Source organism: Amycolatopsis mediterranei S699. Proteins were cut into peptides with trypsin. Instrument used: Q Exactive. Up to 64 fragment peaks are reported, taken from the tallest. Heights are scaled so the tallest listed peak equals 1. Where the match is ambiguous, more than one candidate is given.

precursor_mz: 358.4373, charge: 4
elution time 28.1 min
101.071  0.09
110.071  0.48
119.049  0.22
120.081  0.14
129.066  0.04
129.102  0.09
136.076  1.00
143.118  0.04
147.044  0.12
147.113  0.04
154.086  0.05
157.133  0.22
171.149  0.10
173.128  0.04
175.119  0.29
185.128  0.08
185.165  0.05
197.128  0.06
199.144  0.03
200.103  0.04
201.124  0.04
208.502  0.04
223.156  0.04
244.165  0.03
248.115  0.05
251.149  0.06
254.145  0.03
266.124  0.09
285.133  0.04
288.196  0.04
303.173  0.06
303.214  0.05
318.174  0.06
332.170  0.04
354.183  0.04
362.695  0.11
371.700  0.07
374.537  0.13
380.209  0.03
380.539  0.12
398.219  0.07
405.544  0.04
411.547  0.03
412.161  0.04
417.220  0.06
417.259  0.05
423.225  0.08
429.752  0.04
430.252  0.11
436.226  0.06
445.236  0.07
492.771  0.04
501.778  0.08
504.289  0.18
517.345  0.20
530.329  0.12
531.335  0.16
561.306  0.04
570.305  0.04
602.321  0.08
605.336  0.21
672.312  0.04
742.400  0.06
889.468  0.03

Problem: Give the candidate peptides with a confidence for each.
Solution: YGAHLFHTSNKR
Estimated confidence: 99%

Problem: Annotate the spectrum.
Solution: [(101.071, "int GA-28"), (110.071, "immonium H"), (120.081, "immonium F"), (129.066, "int GA"), (136.076, "immonium Y"), (175.119, "y1"), (223.156, "int HL-28"), (251.149, "int HL"), (266.124, "int GAH"), (285.133, "int FH"), (303.173, "y5^2"), (303.214, "y2"), (354.183, "prec-17^4"), (362.695, "y6-18^2"), (371.700, "y6^2"), (380.539, "y9^3"), (398.219, "int HLF"), (417.259, "y3"), (423.225, "y11^3"), (436.226, "y7-18^2"), (445.236, "y7^2"), (492.771, "y8-18^2"), (501.778, "y8^2"), (504.289, "y4"), (561.306, "y9-18^2"), (570.305, "y9^2"), (605.336, "y5"), (742.400, "y6"), (889.468, "y7")]

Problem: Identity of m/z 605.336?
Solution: The ion observed at m/z 605.336 is y5. It represents the last 5 residues (TSNKR), charge 1+.